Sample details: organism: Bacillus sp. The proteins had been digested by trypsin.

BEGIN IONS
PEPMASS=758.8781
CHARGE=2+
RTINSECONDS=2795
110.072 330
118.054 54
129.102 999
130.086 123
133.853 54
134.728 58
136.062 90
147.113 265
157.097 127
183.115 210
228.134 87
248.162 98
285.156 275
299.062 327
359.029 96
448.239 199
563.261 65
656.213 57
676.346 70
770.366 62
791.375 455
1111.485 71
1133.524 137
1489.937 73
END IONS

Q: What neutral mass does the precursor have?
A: 1515.742 Da, the result of (m/z minus 1.00728) times 2.

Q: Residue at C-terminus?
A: Lysine, written K.

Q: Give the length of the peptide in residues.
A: Residues: 15.

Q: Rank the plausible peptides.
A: AGVGVDNIDIDEATK
Estimated probability: 0.99

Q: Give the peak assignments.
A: y1-H2O 129.10, y1-NH3 130.09, y1 147.11, int(GV) 157.10, b3 228.13, y2 248.16, b4 285.16, y4 448.24, y5 563.26, y6 676.35, y7 791.38, y10 1133.52

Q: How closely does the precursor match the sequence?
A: Calculation gives m/z 758.8781, hence an error of 0.0 ppm.

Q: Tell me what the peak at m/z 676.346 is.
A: mz=676.346; ion=y6; description=the last 6 residues (IDEATK), charge 1+

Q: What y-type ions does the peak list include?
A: y1, y2, y4, y5, y6, y7 and y10.